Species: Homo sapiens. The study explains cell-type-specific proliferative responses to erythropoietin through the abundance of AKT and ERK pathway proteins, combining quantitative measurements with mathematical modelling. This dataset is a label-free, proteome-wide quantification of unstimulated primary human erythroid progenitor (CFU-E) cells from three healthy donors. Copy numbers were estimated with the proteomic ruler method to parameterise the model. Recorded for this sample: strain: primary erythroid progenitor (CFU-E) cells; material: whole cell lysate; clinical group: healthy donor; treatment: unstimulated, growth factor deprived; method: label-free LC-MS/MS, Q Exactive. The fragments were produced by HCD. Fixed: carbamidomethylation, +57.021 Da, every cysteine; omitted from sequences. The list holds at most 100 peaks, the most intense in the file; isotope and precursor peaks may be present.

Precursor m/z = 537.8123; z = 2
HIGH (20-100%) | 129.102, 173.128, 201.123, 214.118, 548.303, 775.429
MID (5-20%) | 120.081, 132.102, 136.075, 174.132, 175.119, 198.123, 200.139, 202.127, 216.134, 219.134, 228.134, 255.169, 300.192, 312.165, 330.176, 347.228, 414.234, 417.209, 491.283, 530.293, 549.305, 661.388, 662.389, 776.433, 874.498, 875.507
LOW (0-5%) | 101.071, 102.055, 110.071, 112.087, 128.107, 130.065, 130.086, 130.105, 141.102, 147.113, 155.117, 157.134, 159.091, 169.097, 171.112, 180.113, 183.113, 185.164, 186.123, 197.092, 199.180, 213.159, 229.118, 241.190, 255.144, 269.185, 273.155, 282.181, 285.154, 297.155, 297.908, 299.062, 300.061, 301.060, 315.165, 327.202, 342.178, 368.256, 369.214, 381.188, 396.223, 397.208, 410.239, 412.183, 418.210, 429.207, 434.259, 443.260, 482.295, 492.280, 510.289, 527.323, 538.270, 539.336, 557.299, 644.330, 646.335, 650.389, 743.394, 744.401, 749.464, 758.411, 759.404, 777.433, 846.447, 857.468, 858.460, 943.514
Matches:
1. SLVNLGGSKSI, 99%
Formula: C46H83N13O16; Monoisotopic mass: 1073.6081 Da; Matched intensity: 71%; Cleavages seen: 9 of 10; Order not fixed by the main ion series: S1-L2
Fragment assignments: 132.102 = y1; 171.112 = internal LG; 173.128 = a2; 174.132 = a2+i; 183.113 = b2-H2O; 185.164 = internal LV-CO; 186.123 = internal VN-CO; 198.123 = internal SK-H2O; 200.139 = internal NL-CO; 201.123 = b2; 202.127 = b2+i; 213.159 = internal LV; 214.118 = internal VN; 216.134 = internal SK; 219.134 = y2; 228.134 = internal NL; 255.144 = internal GSK-H2O; 273.155 = internal GSK; 282.181 = b3-H2O; 285.154 = internal NLG; 300.192 = b3; 315.165 = internal LGGS; 327.202 = internal LVN; 330.176 = internal GGSK; 342.178 = internal NLGG; 347.228 = y3; 396.223 = b4-H2O; 397.208 = b4-NH3; 414.234 = b4; 434.259 = y4; 491.283 = y5; 510.289 = b5-NH3; 527.323 = b5; 530.293 = y6-H2O; 548.303 = y6; 549.305 = y6+i; 661.388 = y7; 662.389 = y7+i; 775.429 = y8; 776.433 = y8+i; 777.433 = y8+2i; 857.468 = y9-NH3; 874.498 = y9; 875.507 = y9+i; 943.514 = b10